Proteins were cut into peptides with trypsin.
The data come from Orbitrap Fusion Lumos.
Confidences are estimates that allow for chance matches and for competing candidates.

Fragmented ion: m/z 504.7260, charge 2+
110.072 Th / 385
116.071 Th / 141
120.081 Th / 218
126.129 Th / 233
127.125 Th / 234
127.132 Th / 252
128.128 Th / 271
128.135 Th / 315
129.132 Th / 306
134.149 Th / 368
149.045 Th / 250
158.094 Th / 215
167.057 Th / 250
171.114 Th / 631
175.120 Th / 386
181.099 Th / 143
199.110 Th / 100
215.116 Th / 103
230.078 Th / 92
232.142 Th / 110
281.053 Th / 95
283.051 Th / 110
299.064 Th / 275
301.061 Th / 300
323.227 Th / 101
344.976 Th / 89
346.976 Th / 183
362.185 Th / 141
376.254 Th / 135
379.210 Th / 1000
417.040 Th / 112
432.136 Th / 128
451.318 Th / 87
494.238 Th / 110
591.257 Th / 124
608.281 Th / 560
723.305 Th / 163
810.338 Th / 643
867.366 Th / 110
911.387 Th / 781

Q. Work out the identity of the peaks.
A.
imm F: 120.081
y1-NH3: 158.094
a2: 171.114
y1: 175.120
b2-H2O: 181.099
b2: 199.110
y2-NH3: 215.116
int DN: 230.078
y2: 232.142
y3-NH3: 362.185
y3: 379.210
int SDND: 432.136
y4: 494.238
y5-NH3: 591.257
y5: 608.281
y6: 723.305
y7: 810.338
y8: 911.387

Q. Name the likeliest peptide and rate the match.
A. PTSDNDFGR (99%)

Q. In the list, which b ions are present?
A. b2.

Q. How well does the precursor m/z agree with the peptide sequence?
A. The calculated m/z equals 504.7227; accordingly, the error equals +6.5 ppm.